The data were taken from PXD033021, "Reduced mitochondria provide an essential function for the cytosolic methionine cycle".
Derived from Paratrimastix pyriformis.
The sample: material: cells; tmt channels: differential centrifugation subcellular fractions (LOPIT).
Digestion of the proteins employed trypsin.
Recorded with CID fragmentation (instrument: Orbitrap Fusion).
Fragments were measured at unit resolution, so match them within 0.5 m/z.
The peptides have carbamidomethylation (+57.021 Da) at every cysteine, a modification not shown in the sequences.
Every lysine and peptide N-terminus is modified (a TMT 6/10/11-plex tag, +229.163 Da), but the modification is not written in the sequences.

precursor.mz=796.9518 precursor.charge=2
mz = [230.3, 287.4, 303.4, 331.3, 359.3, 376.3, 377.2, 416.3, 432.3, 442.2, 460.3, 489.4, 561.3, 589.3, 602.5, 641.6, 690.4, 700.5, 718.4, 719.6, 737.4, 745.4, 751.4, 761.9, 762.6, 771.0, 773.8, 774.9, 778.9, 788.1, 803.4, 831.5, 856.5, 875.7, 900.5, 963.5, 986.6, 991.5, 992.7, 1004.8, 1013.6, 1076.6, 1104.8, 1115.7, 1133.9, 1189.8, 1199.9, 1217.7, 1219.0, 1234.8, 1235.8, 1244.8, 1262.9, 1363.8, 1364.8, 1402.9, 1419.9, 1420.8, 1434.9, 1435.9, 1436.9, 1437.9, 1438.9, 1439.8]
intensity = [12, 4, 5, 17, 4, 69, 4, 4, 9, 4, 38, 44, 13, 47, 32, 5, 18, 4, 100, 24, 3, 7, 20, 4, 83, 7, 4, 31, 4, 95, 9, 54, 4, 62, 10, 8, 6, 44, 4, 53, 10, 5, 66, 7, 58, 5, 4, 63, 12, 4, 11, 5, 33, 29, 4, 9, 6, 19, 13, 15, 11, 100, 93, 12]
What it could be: {"TEEEICLLK": "99%"}
Mods: only the fixed ones
Formula: C64[13C]8H123N13[15N]2O22S
Precursor error: -0.4 ppm
Explained intensity: 68%
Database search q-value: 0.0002
Protein match: Eukaryotic translation initiation factor 3 subunit L (PAPYR_6321, A0ABQ8UFM6)
Protein positions: 157-165
Species: Paratrimastix pyriformis
Residues whose order the peaks leave open: none
Matched peaks:
ion	m/z
a(1)+	303.4
b(1)+	331.3
y(1)-NH3+	359.3
y(1)+	376.3
y(1)+ iso1	377.2
a(2)+	432.3
b(2)-H2O+	442.2
b(2)+	460.3
y(2)+	489.4
a(3)+	561.3
b(3)+	589.3
y(3)+	602.5
a(4)+	690.4
b(4)-H2O+	700.5
b(4)+	718.4
y(4)-NH3+	745.4
y(4)+	762.6
precursor-H2O++	788.1
b(5)+	831.5
y(5)+	875.7
a(6)+	963.5
y(6)-H2O+	986.6
b(6)+	991.5
y(6)+	1004.8
a(7)+	1076.6
b(7)+	1104.8
y(7)-H2O+	1115.7
y(7)+	1133.9
a(8)+	1189.8
b(8)-H2O+	1199.9
b(8)+	1217.7
y(8)-H2O+	1244.8
y(8)+	1262.9